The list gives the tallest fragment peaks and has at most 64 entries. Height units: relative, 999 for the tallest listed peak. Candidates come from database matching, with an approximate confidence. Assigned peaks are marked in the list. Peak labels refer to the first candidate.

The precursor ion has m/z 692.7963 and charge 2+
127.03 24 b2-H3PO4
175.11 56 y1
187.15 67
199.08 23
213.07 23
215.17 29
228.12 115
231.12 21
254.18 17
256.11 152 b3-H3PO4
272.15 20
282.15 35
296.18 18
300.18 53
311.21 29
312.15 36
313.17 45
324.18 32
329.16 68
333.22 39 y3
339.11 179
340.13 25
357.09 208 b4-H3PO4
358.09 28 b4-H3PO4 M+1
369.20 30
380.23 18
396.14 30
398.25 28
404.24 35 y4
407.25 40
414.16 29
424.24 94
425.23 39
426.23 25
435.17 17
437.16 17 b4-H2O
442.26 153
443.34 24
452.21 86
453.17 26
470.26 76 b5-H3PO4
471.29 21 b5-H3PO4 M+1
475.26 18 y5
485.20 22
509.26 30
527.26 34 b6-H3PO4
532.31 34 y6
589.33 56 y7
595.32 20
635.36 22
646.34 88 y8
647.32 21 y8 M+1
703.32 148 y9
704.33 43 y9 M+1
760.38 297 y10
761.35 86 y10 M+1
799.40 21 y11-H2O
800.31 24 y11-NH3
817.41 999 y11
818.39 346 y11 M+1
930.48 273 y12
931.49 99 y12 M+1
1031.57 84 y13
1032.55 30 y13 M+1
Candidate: GS(ph)ETLGGGGGGAAGTR (98%)
Modified residues: phosphorylation on S2; Formula: C50H86N19O25P; Precursor mass error: +0.0 ppm; Bonds covered: 12 of 15; From protein: Sodium- and chloride-dependent GABA transporter 3 (Slc6a11, P31650); Organism: Mus musculus; Neutral mass: 1383.578 Da; Residues whose order the peaks leave open: G1-E3, G14-T15

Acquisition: Material from Mus musculus was analysed. Analysis was carried out on Orbitrap Fusion Lumos. Fragment tolerance: 0.5 m/z.